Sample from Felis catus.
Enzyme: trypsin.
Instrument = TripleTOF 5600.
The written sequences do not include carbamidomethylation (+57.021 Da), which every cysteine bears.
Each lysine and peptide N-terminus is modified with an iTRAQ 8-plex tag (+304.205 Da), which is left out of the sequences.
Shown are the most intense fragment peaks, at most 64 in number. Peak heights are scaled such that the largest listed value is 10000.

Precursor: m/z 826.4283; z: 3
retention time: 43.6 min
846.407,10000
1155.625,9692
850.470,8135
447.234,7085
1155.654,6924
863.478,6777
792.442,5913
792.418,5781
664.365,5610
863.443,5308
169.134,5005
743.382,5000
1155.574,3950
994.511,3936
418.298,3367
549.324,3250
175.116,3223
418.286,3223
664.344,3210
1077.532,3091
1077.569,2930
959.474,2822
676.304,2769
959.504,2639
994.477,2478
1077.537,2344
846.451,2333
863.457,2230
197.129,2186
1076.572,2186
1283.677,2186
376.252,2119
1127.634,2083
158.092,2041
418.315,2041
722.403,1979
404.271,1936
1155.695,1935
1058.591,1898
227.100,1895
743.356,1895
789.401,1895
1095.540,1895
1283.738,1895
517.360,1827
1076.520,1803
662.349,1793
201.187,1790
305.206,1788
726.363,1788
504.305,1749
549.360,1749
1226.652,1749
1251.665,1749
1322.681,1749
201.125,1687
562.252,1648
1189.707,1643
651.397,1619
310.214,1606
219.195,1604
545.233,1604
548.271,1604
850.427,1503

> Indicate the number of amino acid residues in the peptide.
Residue count: 22.

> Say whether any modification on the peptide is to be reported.
No modification to report.

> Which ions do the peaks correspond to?
175.116 y(1), 447.234 y(5), 562.252 y(6), 676.304 y(7), 789.401 y(8), 846.407 y(9), 959.504 y(10), 1155.625 y(12), 1226.652 y(13), 1283.677 y(14), 418.298 b(1), 664.365 b(3), 792.418 b(4), 863.457 b(5), 994.511 b(6), 1095.540 b(7), 1322.681 b(10), 158.092 y(1)-NH3, 545.233 y(6)-NH3, 1077.537 b(7)-H2O, 310.214 int(PVI)

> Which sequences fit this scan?
#1 IMDQAMTVGAPVIGLNDSGGAR 99%

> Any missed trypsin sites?
No site was missed.

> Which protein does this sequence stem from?
Propionyl-CoA carboxylase beta chain, mitochondrial (PCCB, A0ABI7ZH36), residues 236 to 257.

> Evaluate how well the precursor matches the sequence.
The calculated value is m/z 826.4313, and the resulting error is -3.6 ppm.

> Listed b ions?
b1, b3, b4, b5, b6, b7 and b10.